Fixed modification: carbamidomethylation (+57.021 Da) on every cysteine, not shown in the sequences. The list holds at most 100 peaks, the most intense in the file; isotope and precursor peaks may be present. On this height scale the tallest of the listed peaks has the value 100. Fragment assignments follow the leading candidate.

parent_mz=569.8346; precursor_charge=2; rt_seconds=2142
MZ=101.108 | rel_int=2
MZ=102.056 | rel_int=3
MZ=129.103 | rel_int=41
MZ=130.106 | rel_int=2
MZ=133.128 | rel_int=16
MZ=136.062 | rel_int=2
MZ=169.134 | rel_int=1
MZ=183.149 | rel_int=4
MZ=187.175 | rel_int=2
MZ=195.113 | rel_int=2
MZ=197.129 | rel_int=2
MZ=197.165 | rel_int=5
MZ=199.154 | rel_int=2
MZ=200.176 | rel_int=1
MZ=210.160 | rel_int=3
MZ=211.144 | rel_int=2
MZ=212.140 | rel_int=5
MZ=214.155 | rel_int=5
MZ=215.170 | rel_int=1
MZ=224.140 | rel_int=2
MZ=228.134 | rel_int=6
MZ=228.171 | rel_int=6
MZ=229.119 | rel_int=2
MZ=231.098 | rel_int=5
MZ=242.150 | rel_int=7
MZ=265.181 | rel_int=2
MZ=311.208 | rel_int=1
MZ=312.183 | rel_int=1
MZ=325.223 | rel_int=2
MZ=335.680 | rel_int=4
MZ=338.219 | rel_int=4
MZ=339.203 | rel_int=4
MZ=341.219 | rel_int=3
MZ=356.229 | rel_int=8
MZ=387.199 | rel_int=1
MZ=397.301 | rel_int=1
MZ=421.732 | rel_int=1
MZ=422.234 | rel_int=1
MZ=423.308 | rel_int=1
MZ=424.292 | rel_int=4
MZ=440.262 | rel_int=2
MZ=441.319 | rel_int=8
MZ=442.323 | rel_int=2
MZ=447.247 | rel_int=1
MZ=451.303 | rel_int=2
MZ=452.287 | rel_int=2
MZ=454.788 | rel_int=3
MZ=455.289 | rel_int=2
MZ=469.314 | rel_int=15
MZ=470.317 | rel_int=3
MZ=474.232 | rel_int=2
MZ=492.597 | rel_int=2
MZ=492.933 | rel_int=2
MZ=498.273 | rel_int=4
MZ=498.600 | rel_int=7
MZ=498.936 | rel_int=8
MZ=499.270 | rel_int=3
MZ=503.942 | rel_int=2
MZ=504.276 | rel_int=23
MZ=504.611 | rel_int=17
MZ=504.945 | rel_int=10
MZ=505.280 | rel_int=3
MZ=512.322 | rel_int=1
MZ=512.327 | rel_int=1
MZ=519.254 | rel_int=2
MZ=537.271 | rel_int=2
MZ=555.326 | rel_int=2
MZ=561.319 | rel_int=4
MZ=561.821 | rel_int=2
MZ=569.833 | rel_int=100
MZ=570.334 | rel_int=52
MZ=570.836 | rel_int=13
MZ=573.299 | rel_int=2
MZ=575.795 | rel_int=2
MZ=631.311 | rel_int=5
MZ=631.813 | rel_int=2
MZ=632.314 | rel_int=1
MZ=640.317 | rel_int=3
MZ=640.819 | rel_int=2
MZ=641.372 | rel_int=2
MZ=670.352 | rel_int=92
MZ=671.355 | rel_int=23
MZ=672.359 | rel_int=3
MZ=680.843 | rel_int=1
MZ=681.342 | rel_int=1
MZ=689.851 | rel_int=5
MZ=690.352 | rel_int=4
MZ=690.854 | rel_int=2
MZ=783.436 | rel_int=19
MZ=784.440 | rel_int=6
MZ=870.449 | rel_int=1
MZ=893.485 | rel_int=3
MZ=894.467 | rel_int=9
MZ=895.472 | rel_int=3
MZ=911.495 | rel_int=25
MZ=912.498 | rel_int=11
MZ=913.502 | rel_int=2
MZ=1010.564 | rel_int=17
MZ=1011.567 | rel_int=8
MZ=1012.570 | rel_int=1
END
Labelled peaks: 231.098 y2 +PD; 387.199 y3 +R; 474.232 y4 +S; 573.299 y5 +V; 670.352 y6 +P; 335.680 y6++; 783.436 y7 +I; 911.495 y8 +Q; 1010.564 y9 +V; 228.171 b2 +KV; 356.229 b3 +Q; 469.314 b4 +I; 454.788 b8++; 893.485 y8-H2O; 894.467 y8-NH3; 447.247 y8-H2O++; 210.160 b2-H2O; 211.144 b2-NH3; 338.219 b3-H2O; 339.203 b3-NH3; 451.303 b4-H2O; 452.287 b4-NH3; 101.108 a1; 200.176 a2; 441.319 a4; 561.319 precursor-NH3++; 569.833 precursor++; 169.134 int(PV-CO); 197.129 int(PV); 214.155 int(QI-CO); 228.134 int(VQ); 242.150 int(QI); 341.219 int(VQI); 440.262 int(PVSR); 442.323 a4 M+1; 455.289 b8++ M+1; 470.317 b4 M+1; 561.821 precursor-NH3++ M+1; 570.334 precursor++ M+1; 570.836 precursor++ M+2; 671.355 y6 M+1; 672.359 y6 M+2; 784.440 y7 M+1; 895.472 y8-NH3 M+1; 912.498 y8 M+1; 913.502 y8 M+2; 1011.567 y9 M+1; 1012.570 y9 M+2
ID: KVQIPVSRPD (prob. 0.99)
Modified residues: none | Elemental formula: C50H87N15O15 | Monoisotopic mass: 1137.6506 Da | Error: +3.5 ppm | Share of listed intensity explained: 69% | Protein: Tight junction protein 1 (TJP1, Q07157) | Position in protein: 111-120 | Organism: Homo sapiens | Precursor neutral mass: 1137.655 Da | Order taken from the database: P9-D10

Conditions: Taxonomy: Homo sapiens. Sample details: strain: SH-SY5Y; material: cells; genotype: tetracycline-inducible TrkA expression, induced; treatment: NGF, unstimulated control (SILAC mix); method: Q Exactive, triple SILAC labelling; extract: phosphopeptides, SCX fractionation and TiO2 enrichment; silac time points: 0, 10, 45 min; fraction: SCX S07_S08. MS2 fragmentation method: HCD.